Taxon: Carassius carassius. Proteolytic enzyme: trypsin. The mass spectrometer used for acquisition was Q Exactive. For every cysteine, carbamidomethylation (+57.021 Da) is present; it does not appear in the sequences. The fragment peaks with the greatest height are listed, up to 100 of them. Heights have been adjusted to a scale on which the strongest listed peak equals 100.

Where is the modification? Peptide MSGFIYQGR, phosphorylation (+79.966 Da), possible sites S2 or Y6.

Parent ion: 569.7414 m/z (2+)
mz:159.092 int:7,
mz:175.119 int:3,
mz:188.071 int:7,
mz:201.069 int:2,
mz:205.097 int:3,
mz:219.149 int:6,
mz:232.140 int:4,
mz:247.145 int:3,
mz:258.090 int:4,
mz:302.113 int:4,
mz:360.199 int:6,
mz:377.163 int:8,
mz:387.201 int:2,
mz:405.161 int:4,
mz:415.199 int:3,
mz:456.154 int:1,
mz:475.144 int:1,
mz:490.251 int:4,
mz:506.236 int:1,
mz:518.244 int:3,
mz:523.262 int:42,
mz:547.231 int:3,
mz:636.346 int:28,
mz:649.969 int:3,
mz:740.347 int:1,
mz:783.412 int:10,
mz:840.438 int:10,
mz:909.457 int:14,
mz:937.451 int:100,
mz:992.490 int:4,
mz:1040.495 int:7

It is on S2, making the peptide MS(ph)GFIYQGR. Localization to S2 is in line with y4 at 523.262, y5 at 636.346 and y7 at 840.438; localization to Y6 is not.

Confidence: 99%
Ions assigned:
175.119 y1
232.140 y2
360.199 y3
523.262 y4
636.346 y5
783.412 y6
840.438 y7
506.236 y4-NH3
909.457 y8-H3PO4
201.069 b2-H3PO4
258.090 b3-H3PO4
405.161 b4-H3PO4
518.244 b5-H3PO4
205.097 int. GF